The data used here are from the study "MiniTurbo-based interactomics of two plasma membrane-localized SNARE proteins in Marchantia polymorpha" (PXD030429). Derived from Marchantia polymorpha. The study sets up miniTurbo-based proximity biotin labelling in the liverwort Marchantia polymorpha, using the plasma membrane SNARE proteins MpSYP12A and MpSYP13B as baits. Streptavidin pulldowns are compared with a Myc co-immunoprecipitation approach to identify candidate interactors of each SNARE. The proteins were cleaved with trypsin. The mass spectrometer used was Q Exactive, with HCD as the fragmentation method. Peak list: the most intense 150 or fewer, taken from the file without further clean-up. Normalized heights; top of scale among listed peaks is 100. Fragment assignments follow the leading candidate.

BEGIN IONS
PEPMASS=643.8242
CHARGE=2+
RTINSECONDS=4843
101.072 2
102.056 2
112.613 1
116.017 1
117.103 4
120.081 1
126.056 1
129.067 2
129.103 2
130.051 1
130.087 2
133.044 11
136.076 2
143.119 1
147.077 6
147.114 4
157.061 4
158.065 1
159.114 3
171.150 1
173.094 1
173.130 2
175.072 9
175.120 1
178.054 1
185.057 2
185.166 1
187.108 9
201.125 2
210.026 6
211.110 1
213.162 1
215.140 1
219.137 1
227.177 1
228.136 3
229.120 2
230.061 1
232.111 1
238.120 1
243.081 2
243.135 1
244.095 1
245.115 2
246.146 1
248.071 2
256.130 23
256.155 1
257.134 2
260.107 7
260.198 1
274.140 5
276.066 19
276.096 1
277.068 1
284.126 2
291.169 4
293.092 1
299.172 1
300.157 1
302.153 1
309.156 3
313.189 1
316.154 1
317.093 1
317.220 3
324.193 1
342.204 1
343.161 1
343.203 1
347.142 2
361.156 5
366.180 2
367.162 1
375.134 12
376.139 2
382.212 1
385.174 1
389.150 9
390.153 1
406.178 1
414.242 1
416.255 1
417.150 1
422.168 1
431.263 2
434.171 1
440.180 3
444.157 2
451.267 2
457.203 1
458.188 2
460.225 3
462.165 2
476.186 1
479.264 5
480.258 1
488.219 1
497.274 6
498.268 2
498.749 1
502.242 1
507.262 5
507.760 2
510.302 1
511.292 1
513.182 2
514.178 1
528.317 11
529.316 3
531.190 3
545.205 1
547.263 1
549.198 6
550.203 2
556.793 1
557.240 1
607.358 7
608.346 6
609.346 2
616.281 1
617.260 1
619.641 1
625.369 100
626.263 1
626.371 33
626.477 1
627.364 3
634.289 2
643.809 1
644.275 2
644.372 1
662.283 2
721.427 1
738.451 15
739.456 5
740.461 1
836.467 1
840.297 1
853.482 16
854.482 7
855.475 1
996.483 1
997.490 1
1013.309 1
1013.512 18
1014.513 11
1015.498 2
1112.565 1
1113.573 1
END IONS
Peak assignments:
625.369 → y6
626.371 → y6 M+1
256.130 → b3-H2O
276.066 → internal-C(cam)D
1013.512 → y9
853.482 → y8
738.451 → y7
375.134 → internal-VC(cam)D
133.044 → imm C(cam)
528.317 → y5
1014.513 → y9 M+1
187.108 → internal-SV
175.072 → b2
389.150 → internal-C(cam)DI
854.482 → y8 M+1
260.107 → internal-VC(cam)
549.198 → b5
147.077 → a2
608.346 → y6-NH3
739.456 → y7 M+1
274.140 → b3
479.264 → internal-PPNGL
507.262 → y9(2+)
147.114 → y1
157.061 → b2-H2O
317.220 → y3
309.156 → internal-PPN
529.316 → y5 M+1
531.190 → b5-H2O
159.114 → internal-SV-CO
257.134 → b3-H2O M+1
201.125 → internal-DI-CO
376.139 → internal-VC(cam)D M+1
634.289 → a6
347.142 → internal-SVC(cam)
507.760 → y9(2+) M+1
431.263 → y4
129.103 → y1-H2O
229.120 → internal-DI
609.346 → y6-NH3 M+1
462.165 → internal-SVC(cam)D
248.071 → internal-C(cam)D-CO
130.087 → y1-NH3
366.180 → internal-PPNG
662.283 → b6
550.203 → b5 M+1
313.189 → y6(2+)
1113.573 → y10 M+1
434.171 → b4
997.490 → y9-NH3 M+1
260.198 → y2
1112.565 → y10
390.153 → internal-C(cam)DI M+1
488.219 → internal-VC(cam)DI
511.292 → y5-NH3
721.427 → y7-NH3
498.749 → y9-NH3(2+)
996.483 → y9-NH3
232.111 → internal-VC(cam)-CO
277.068 → internal-C(cam)D M+1
836.467 → y8-NH3
556.793 → y10(2+)
406.178 → a4
740.461 → y7 M+2
158.065 → b2-H2O M+1
382.212 → internal-PNGL
246.146 → a3
414.242 → y4-NH3
Candidate: SSVC(cam)DIPPNGLK (prob. 0.99)
Modifications: carbamidomethylation on C4
Calculated mass: 1285.6336 Da
Mass error: +0.2 ppm
Cleavages seen: 10 of 11